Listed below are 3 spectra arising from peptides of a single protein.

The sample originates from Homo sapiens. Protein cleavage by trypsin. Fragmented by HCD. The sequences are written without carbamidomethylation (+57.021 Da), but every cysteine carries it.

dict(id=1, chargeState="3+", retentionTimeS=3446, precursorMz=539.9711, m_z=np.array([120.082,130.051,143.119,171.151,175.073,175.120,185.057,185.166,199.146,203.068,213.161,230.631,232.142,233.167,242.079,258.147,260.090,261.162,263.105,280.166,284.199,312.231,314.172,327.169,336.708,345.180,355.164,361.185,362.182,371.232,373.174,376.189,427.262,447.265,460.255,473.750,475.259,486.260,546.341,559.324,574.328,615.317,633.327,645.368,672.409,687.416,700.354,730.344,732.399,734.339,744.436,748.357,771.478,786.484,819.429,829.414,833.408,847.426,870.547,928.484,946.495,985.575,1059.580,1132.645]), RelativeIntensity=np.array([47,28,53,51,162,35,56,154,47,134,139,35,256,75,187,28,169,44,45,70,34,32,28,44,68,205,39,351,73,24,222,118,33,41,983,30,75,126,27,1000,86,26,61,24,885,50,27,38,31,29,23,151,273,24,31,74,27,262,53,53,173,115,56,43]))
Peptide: DSGILFDVVLVVEGR
Certainty: very high
Ions assigned: 120.082 -> imm(F); 171.151 -> int(VV-CO); 175.073 -> a2; 175.120 -> y1; 185.057 -> b2-H2O; 185.166 -> int(VL-CO); 199.146 -> int(VV); 203.068 -> b2; 213.161 -> int(VL); 230.631 -> y4²⁺; 232.142 -> y2; 233.167 -> int(LF-CO); 242.079 -> b3-H2O; 258.147 -> int(SGI); 260.090 -> b3; 261.162 -> int(LF); 263.105 -> int(FD); 280.166 -> y5²⁺; 284.199 -> int(GIL); 312.231 -> int(VVL); 314.172 -> int(DVV); 336.708 -> y6²⁺; 345.180 -> a4; 355.164 -> b4-H2O; 361.185 -> y3; 371.232 -> int(SGIL); 373.174 -> b4; 376.189 -> int(LFD); 427.262 -> y8-NH3²⁺; 460.255 -> y4; 475.259 -> int(LFDV); 486.260 -> b5; 559.324 -> y5; 615.317 -> b6-H2O; 633.327 -> b6; 672.409 -> y6; 730.344 -> b7-H2O; 748.357 -> b7; 771.478 -> y7; 819.429 -> a8; 829.414 -> b8-H2O; 847.426 -> b8; 870.547 -> y8; 928.484 -> b9-H2O; 946.495 -> b9; 985.575 -> y9; 1059.580 -> b10; 1132.645 -> y10

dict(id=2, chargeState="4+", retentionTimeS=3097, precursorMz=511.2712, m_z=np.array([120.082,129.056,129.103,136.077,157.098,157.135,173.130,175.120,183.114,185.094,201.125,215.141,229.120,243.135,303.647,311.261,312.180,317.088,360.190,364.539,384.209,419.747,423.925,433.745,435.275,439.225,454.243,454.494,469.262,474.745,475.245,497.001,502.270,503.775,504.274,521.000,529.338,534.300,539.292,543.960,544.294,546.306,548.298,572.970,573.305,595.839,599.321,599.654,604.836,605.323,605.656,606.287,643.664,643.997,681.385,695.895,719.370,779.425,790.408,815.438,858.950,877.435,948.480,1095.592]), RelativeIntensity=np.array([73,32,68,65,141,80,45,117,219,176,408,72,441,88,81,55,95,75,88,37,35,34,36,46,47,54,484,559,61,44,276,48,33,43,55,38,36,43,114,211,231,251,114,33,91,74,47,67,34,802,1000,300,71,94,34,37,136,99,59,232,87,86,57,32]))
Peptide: LDPSPLRDTVASALMYHR
Certainty: very high
Ions assigned: 136.077 -> imm(Y); 157.098 -> int(PS-CO); 175.120 -> y1; 185.094 -> int(PS); 201.125 -> a2; 229.120 -> b2; 303.647 -> y4²⁺; 312.180 -> y2; 360.190 -> y5²⁺; 439.225 -> y7²⁺; 454.243 -> y16⁴⁺; 454.494 -> y16⁴⁺+i; 474.745 -> y8²⁺; 475.245 -> y3; 539.292 -> b10-NH3²⁺; 543.960 -> y14³⁺; 544.294 -> y14³⁺+i; 572.970 -> y15³⁺; 605.323 -> y16³⁺; 605.656 -> y16³⁺+i; 606.287 -> y4; 643.664 -> y17³⁺; 643.997 -> y17³⁺+i; 719.370 -> y5; 790.408 -> y6; 815.438 -> y14²⁺; 858.950 -> y15²⁺; 877.435 -> y7; 948.480 -> y8

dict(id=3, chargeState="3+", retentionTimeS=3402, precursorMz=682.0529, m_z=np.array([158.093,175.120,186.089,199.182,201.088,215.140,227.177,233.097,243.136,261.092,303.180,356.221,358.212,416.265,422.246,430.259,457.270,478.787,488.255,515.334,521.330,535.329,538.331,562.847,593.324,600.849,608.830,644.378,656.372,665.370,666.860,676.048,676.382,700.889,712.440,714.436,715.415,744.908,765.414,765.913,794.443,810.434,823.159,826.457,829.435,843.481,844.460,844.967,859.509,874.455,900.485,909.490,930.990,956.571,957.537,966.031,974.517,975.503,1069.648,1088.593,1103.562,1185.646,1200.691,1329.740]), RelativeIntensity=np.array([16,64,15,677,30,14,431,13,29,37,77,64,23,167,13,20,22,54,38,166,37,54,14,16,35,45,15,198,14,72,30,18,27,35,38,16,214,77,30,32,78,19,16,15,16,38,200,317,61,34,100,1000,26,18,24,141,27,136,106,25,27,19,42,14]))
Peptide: LLETVRFPLMEAEVLQR
Certainty: very high
Ions assigned: 158.093 -> y1-NH3; 175.120 -> y1; 199.182 -> a2; 201.088 -> int(EA); 215.140 -> int(LE-CO); 227.177 -> b2; 233.097 -> int(ME-CO); 243.136 -> int(LE); 261.092 -> int(ME); 303.180 -> y2; 356.221 -> b3; 358.212 -> y6²⁺; 416.265 -> y3; 430.259 -> b7²⁺; 457.270 -> b4; 478.787 -> b8²⁺; 488.255 -> y8²⁺; 515.334 -> y4; 535.329 -> b9²⁺; 538.331 -> b5-H2O; 593.324 -> y10²⁺; 600.849 -> b10²⁺; 644.378 -> y5; 656.372 -> b11-H2O²⁺; 665.370 -> b11²⁺; 666.860 -> y11²⁺; 676.048 -> prec-H2O³⁺; 676.382 -> prec-NH3³⁺; 700.889 -> b12²⁺; 712.440 -> b6; 715.415 -> y6; 744.908 -> y12²⁺; 765.414 -> b13²⁺; 765.913 -> b13²⁺+i; 794.443 -> y13²⁺; 844.460 -> y7; 844.967 -> y14²⁺; 859.509 -> b7; 900.485 -> y15-H2O²⁺; 909.490 -> y15²⁺; 956.571 -> b8; 966.031 -> y16²⁺; 975.503 -> y8; 1069.648 -> b9; 1088.593 -> y9; 1185.646 -> y10; 1200.691 -> b10; 1329.740 -> b11

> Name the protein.
Kelch-like protein 22 (KLHL22, Q53GT1).

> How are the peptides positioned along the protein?
DSGILFDVVLVVEGR (45-59), LLETVRFPLMEAEVLQR (240-256), LDPSPLRDTVASALMYHR (261-278).

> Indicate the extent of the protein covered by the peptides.
Of 634 residues, they cover 50 (8%).